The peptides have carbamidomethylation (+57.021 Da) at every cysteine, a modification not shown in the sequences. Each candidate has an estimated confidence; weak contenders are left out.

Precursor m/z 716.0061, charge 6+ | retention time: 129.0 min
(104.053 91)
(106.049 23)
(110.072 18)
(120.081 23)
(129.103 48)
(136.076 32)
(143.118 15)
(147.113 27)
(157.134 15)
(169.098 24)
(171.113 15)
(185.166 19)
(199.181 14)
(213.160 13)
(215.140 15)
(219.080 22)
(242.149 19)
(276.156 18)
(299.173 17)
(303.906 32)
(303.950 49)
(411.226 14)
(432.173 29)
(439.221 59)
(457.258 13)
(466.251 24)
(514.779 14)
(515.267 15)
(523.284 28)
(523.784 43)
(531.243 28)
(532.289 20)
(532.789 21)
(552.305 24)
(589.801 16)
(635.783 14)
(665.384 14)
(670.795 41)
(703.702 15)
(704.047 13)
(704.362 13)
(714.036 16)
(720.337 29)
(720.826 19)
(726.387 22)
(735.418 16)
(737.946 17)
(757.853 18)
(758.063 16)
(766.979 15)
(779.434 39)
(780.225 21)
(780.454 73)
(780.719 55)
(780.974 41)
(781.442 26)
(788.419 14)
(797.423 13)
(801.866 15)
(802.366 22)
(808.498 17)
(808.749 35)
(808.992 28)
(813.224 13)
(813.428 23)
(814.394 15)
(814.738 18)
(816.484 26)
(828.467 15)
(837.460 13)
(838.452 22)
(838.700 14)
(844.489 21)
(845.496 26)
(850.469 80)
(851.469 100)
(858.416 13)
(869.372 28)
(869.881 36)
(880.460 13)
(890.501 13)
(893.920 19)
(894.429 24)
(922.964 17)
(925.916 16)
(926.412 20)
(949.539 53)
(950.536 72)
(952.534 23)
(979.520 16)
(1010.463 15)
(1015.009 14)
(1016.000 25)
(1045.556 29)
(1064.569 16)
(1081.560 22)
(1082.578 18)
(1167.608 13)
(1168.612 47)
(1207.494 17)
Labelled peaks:
466.251	y4
670.795	y12^2
720.337	y13^2 +V
801.866	y14^2 +Y
858.416	y15^2 +L
893.920	y16^2 +A
1016.000	y18^2 +LM
814.394	y22^3
432.173	b3 +MYH
531.243	b4 +V
869.372	b15^2
925.916	b16^2 +I
104.053	immonium M
110.072	immonium H
136.076	immonium Y
802.366	y14^2 M+1
869.881	b15^2 M+1
894.429	y16^2 M+1
926.412	b16^2 M+1
Candidates, best first:
1. MYHVPDDKYGCLSGNIPALELMALYVAAAMHDYDHPGR | 0.90
PTMs: only the fixed ones
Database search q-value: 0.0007
Protein match: cGMP-inhibited 3',5'-cyclic phosphodiesterase 3A (Pde3a, Q9Z0X4)
Order taken from the database: M1-H3, P5-N15, P17-E20, L21-M22, A27-D34, H35-R38

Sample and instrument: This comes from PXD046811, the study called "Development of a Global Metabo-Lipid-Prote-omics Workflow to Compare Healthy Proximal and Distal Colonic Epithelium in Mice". Organism(s): Mus musculus. Conditions of this sample: genotype: wild type; health: healthy. Proteins were proteolysed with trypsin. MS2 spectra: HCD, acquired on Q Exactive HF-X.